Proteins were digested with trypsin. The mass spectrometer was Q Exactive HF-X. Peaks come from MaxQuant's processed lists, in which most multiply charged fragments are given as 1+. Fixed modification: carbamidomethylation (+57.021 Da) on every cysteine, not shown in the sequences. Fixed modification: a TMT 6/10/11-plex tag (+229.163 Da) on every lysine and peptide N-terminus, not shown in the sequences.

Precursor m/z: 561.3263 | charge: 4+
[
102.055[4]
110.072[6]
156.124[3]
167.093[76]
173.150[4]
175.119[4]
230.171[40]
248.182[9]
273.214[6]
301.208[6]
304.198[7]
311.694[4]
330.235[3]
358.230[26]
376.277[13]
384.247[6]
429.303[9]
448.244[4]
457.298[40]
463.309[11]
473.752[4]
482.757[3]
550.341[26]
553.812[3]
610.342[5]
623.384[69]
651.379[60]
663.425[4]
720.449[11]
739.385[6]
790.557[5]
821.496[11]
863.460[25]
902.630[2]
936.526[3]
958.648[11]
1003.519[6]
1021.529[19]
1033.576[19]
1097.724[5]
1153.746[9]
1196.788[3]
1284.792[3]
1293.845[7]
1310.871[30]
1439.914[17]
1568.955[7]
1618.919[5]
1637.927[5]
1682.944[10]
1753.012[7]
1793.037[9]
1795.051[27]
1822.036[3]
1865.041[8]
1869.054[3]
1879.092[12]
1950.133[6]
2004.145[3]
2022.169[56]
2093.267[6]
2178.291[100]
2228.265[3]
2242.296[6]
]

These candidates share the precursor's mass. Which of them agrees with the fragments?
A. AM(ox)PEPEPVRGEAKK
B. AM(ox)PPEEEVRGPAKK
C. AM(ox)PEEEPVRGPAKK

Option C. Ion matches (b and y): 5 for A, 5 for B and 8 for C.

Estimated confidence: almost certain, 99%
Fragment annotation:
| m/z | ion |
|---|---|
| 102.06 | imm. E |
| 230.17 | tag ion |
| 273.21 | a1 |
| 301.21 | b1 |
| 376.28 | y1 |
| 384.25 | b2-CH4SO |
| 448.24 | b2 |
| 610.34 | b4-CH4SO |
| 739.39 | b5-CH4SO |
| 958.65 | y5 |
| 1097.72 | y6-NH3 |
| 1196.79 | y7-NH3 |
| 1293.85 | y8-NH3 |
| 1310.87 | y8 |
| 1439.91 | y9 |
| 1568.96 | y10 |
| 1795.05 | y12 |
| 2242.30 | p |